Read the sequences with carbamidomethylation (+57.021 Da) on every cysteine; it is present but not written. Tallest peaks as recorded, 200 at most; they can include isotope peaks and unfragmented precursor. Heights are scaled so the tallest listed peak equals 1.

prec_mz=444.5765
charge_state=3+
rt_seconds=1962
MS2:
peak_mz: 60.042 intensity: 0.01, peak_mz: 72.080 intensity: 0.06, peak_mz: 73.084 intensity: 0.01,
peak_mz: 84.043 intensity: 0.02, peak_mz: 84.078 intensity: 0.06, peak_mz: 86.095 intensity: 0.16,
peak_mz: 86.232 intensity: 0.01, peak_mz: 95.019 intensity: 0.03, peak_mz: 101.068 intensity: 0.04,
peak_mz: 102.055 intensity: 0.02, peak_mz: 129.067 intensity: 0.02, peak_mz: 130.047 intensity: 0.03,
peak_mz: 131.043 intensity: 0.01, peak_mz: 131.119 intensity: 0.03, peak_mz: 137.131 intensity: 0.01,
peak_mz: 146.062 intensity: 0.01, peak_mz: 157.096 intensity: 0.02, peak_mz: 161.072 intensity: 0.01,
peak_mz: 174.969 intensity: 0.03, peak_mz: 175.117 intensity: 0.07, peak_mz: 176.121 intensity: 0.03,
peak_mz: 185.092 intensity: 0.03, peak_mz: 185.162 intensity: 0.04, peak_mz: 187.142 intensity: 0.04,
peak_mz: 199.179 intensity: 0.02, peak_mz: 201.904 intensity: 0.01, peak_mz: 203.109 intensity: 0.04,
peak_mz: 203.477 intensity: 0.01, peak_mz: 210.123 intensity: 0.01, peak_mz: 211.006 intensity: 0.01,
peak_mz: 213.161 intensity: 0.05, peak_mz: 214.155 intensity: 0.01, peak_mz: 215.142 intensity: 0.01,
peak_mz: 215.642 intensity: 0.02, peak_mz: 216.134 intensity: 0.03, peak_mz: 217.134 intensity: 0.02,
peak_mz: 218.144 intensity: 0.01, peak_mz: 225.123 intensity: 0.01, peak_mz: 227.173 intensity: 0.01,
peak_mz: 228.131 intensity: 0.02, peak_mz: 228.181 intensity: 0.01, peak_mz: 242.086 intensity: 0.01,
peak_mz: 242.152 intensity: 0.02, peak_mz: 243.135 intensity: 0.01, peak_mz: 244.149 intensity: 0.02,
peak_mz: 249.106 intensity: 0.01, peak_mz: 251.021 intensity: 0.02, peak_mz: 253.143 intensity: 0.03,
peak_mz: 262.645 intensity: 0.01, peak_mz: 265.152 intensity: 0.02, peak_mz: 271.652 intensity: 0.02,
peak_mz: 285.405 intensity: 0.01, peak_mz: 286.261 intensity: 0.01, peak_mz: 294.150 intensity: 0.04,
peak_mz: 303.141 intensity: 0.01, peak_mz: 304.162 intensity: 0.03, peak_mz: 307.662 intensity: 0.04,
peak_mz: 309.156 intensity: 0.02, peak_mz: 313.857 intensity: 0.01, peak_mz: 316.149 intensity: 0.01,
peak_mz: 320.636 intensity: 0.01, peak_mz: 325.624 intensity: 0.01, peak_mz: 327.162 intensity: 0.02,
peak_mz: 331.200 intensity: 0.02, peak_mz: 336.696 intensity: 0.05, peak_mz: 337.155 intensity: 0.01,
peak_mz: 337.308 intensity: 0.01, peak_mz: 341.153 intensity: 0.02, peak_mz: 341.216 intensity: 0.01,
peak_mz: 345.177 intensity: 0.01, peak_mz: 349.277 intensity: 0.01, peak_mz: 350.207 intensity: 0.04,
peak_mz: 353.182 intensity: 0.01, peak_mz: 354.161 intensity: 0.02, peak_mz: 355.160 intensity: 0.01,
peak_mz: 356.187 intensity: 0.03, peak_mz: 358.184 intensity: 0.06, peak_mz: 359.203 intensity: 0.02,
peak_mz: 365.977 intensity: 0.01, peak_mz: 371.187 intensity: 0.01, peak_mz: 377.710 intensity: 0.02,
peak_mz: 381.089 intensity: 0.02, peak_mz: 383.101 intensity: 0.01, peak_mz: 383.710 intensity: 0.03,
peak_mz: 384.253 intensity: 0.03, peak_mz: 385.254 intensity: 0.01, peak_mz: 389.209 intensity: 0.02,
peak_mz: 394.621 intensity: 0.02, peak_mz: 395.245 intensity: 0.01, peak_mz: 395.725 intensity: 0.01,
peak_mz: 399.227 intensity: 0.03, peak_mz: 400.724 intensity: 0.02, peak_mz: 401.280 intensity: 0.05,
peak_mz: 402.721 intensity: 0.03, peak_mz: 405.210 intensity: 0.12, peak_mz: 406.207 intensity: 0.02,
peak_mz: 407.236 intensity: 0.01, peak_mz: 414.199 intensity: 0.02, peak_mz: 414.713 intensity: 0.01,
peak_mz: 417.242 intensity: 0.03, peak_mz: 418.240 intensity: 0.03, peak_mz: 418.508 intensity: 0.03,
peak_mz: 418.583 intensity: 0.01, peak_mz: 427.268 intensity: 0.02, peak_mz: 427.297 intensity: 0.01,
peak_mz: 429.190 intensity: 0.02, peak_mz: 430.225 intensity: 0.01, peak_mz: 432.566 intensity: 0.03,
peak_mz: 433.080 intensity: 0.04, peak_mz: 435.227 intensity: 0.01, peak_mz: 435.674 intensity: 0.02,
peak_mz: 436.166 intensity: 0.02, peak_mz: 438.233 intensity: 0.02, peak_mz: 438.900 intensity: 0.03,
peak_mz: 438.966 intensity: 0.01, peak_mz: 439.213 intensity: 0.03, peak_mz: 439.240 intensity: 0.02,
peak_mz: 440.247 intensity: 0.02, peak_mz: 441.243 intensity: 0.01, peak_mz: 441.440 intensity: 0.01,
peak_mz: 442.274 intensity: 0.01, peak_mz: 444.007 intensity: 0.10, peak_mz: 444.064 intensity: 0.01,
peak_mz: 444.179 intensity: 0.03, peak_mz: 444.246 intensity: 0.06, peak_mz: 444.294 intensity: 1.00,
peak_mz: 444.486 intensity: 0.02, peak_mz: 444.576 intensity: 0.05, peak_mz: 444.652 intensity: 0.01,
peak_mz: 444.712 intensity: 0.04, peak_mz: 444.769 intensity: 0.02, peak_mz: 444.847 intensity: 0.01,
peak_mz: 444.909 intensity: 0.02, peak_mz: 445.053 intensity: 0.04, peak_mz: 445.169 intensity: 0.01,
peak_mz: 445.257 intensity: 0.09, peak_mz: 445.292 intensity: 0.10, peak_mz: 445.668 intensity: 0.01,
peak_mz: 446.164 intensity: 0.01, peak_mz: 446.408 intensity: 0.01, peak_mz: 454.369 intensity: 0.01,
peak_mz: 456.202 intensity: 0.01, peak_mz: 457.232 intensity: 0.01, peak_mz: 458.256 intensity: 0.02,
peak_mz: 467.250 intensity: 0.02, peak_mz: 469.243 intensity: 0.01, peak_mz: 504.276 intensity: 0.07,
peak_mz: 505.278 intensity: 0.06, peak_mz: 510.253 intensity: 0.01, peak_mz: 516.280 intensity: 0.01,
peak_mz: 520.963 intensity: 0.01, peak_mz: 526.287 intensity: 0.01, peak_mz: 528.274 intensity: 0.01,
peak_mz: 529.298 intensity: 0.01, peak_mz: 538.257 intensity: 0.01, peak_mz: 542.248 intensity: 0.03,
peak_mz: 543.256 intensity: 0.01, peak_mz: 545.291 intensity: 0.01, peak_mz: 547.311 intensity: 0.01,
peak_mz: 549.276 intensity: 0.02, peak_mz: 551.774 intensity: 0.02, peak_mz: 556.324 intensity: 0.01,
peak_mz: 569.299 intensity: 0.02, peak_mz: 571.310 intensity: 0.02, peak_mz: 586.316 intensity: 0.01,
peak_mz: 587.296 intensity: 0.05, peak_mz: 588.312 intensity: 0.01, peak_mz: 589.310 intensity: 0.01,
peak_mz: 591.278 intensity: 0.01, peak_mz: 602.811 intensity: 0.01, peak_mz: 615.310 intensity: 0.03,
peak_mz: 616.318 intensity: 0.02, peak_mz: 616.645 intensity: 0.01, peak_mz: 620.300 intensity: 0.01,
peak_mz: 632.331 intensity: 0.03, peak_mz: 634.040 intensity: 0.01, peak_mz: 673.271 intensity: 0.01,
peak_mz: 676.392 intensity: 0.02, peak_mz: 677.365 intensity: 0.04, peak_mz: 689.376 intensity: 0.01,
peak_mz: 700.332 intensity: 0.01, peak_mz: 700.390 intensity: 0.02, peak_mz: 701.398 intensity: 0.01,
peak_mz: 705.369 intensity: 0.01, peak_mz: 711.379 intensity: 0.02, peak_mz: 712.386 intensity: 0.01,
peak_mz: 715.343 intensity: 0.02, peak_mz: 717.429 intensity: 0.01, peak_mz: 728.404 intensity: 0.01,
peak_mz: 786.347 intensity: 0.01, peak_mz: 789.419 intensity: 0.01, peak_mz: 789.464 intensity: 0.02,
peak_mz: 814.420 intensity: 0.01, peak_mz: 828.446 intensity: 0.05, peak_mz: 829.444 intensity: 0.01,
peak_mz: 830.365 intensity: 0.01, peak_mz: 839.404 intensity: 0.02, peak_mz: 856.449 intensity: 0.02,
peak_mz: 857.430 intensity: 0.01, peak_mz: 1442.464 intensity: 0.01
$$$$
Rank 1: SKEIELQVTER
Reliability: 0.99
PTMs: none; Calculated monoisotopic mass: 1330.7092 Da; Error: -1.2 ppm; Explained intensity: 22%; Bonds covered: 9 of 10; Protein match: Chaperone protein ClpC (L484_005193, W9RJJ7); Observed mass: 1330.708 Da
Peaks accounted for: 72.080 -> imm(V) | 73.084 -> imm(V) isotope | 86.095 -> imm(L/I) | 102.055 -> imm(E) | 175.117 -> y1 | 203.109 -> y3^2+ | 216.134 -> b2 | 294.150 -> b5^2+ | 304.162 -> y2 | 307.662 -> y5-H2O^2+ | 327.162 -> b3-H2O | 341.216 -> int LQV | 345.177 -> b3 | 405.210 -> y3 | 406.207 -> b7-NH3^2+ | 438.900 -> precursor-NH3^3+ | 440.247 -> b4-H2O | 444.576 -> precursor^3+ | 458.256 -> b4 | 504.276 -> y4 | 569.299 -> b5-H2O | 587.296 -> b5 | 615.310 -> y5-NH3 | 616.318 -> y5-NH3 isotope | 632.331 -> y5 | 700.390 -> b6 | 701.398 -> b6 isotope | 728.404 -> y6-NH3 | 828.446 -> b7 | 829.444 -> b7 isotope | 856.449 -> y7-H2O | 857.430 -> y7-NH3

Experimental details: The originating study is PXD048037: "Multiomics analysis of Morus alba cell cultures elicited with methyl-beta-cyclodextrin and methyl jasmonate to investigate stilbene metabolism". The sample was taken from Morus alba. Sample details: material: suspension culture cells; extract: total protein, phenol extraction, tryptic digest. The protease used was trypsin. Acquisition details: instrument 6550 iFunnel Q-TOF LC/MS, fragmentation CID.